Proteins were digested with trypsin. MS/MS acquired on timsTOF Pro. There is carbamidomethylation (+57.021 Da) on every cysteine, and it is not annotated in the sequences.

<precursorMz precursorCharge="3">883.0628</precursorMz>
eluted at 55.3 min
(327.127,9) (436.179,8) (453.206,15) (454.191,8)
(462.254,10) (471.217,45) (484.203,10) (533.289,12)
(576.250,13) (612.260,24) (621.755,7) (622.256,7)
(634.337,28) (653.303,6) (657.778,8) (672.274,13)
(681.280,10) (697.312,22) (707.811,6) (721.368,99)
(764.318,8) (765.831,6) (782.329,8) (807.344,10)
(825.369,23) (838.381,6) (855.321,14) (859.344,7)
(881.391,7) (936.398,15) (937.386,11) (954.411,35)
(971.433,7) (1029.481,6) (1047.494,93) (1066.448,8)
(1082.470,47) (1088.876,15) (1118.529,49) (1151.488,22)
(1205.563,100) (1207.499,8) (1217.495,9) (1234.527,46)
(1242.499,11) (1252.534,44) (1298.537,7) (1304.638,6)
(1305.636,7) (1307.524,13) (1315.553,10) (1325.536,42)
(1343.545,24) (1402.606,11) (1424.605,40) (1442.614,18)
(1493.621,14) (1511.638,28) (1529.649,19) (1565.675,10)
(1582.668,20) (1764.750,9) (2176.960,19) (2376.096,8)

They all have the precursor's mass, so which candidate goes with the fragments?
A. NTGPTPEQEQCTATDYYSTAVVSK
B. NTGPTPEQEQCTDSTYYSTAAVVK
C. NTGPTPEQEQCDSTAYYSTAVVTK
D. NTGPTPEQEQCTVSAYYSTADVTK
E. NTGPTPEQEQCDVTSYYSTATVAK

Answer: D

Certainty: 98%
Peaks accounted for:
b5-H2O	453.206
b5-NH3	454.191
y4	462.254
b5	471.217
internal PEQE	484.203
y5	533.289
internal PEQEQ	612.260
y6	634.337
b7	697.312
y7	721.368
b8	825.369
y15-H2O++	838.381
b9-H2O	936.398
b9-NH3	937.386
b9	954.411
y9-H2O	1029.481
y9	1047.494
b10	1082.470
y10	1118.529
y11	1205.563
b11	1242.499
y12	1304.638
y12 13C	1305.636
a12	1315.553
b12-H2O	1325.536
b12	1343.545
b13-H2O	1424.605
b13	1442.614
b14-H2O	1511.638
b14	1529.649
b15-H2O	1582.668
y19	2176.960